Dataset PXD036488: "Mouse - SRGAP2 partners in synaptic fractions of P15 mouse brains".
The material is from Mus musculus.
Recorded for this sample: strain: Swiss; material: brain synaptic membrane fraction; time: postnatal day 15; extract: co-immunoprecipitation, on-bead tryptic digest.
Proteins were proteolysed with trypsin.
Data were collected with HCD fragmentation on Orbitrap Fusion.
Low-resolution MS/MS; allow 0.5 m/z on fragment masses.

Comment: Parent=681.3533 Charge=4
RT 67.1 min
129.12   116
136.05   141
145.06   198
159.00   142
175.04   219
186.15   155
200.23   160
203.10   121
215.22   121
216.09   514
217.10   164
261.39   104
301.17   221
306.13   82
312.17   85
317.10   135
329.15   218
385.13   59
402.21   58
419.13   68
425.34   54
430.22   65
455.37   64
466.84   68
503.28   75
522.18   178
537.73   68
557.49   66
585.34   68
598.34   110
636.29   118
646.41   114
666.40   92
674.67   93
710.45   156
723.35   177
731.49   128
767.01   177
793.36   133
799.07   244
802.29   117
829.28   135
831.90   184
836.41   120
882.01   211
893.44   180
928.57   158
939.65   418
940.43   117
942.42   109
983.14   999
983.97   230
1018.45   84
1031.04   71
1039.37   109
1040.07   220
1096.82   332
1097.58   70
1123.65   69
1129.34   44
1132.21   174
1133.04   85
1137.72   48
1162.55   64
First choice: SGAIMANLSDTEIQREIGISNPLHR
Reliability: 99%
Calculated monoisotopic mass: 2721.3868 Da
Mass error: -1.0 ppm
Backbone bonds with an ion: 20 of 24
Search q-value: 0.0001
Protein match: Liprin-alpha-3 (Ppfia3, P60469)
Residues: 867-891
Assigned peaks:
m/z 175.04: y1
m/z 312.17: y2
m/z 425.34: y3
m/z 522.18: y4
m/z 636.29: y5
m/z 723.35: y6
m/z 836.41: y7
m/z 893.44: y8
m/z 646.41: y11^2+
m/z 710.45: y12^2+
m/z 767.01: y13^2+
m/z 831.90: y14^2+
m/z 882.01: y15^2+
m/z 939.65: y16^2+
m/z 983.14: y17^2+
m/z 1096.82: y19^2+
m/z 731.49: y19^3+
m/z 1132.21: y20^2+
m/z 145.06: b2
m/z 216.09: b3
m/z 329.15: b4
m/z 942.42: b10-H2O
m/z 301.17: a4
m/z 503.28: a6
m/z 1162.55: a12